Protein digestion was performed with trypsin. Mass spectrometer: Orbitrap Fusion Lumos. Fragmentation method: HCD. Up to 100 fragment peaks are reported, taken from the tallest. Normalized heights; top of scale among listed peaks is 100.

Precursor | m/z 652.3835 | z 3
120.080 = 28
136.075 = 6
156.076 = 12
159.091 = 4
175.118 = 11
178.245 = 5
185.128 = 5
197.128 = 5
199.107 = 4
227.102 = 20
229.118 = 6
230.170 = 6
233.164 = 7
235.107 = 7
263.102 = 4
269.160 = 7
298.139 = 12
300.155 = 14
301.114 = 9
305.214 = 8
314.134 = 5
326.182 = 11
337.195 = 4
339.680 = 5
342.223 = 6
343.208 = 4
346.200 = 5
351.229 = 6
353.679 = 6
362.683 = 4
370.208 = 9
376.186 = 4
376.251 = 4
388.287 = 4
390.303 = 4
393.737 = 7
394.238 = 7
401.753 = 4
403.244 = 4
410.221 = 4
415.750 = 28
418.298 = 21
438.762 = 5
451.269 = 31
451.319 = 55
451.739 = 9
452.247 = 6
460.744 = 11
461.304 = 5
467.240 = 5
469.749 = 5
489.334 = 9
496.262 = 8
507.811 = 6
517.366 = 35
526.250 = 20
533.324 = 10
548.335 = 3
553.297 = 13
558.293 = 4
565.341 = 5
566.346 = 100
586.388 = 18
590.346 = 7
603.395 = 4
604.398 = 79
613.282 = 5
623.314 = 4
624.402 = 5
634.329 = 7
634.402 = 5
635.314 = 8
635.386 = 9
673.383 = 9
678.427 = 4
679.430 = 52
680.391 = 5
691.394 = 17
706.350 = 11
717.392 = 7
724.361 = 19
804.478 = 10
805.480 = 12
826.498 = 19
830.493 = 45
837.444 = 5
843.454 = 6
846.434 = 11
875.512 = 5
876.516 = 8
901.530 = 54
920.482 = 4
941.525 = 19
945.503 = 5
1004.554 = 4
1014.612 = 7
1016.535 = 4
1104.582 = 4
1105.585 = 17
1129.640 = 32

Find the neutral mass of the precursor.
In daltons, 1954.129, from (m/z − 1.00728) × 3.

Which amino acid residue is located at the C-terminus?
The residue is lysine (K).

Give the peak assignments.
451.32 (y1), 566.35 (y2), 679.43 (y3), 826.50 (y4), 941.53 (y5), 418.30 (b1), 517.37 (b2), 604.40 (b3), 830.49 (b5), 901.53 (b6), 1014.61 (b7), 1129.64 (b8), 548.34 (y2-H2O), 586.39 (b3-H2O), 390.30 (a1), 185.13 (internal AL), 199.11 (internal PE-CO), 227.10 (internal PE), 229.12 (internal LD), 235.11 (internal DF-CO), 263.10 (internal DF), 298.14 (internal PEA), 300.16 (internal ALD), 314.13 (internal SPE), 376.19 (internal LDF), 526.25 (internal PEALD), 120.08 (immonium F), 305.21 (tag ion)

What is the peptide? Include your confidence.
[+304.2071]-LVSPEALDFLDK[+304.2071]
ID confidence: almost certain
Other contenders: -

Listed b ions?
b1, b2, b3, b5, b6, b7 and b8.